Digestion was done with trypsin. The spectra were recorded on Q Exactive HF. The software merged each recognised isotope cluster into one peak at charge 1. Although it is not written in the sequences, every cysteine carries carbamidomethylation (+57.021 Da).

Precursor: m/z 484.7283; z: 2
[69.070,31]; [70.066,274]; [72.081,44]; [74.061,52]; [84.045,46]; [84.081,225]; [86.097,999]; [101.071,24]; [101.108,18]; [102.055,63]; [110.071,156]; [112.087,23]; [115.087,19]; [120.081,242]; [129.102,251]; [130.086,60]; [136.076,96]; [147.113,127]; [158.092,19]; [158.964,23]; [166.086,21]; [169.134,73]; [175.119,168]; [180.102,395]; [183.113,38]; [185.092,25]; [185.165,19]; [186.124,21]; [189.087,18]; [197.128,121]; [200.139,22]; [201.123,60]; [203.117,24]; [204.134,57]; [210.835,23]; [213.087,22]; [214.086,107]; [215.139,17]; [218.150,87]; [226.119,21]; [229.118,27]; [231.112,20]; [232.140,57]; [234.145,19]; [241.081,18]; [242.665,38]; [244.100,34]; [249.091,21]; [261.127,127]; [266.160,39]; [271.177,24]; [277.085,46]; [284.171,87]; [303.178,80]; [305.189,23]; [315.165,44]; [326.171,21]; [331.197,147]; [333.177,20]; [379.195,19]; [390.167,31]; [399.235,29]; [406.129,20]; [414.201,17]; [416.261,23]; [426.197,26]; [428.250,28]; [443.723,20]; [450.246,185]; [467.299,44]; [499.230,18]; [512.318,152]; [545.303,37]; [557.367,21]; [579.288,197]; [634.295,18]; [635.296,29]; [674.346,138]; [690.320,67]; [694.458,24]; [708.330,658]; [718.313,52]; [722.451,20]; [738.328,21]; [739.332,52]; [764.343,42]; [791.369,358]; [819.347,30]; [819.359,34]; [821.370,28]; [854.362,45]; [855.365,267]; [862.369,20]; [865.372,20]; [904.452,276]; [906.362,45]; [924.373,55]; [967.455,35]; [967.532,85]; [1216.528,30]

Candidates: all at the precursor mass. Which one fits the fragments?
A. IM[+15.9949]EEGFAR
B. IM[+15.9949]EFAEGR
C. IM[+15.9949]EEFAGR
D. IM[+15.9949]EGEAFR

Option C, IM[+15.9949]EEFAGR. How many b and y ions match? 7 for A, 7 for B, 9 for C and 6 for D.

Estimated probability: 0.99
Ions assigned:
immonium E-18	84.045
immonium L/I	86.097
immonium E	102.055
immonium R-17	112.087
immonium F	120.081
y1-17	158.092
y1	175.119
b2-64	197.128
y2	232.140
b2	261.127
y3	303.178
b3-64	326.171
b3	390.167
int M[+15.9949]EE	406.129
y4	450.246
y5	579.288
y6-18	690.320
y6	708.330
y7-64	791.369
y7	855.365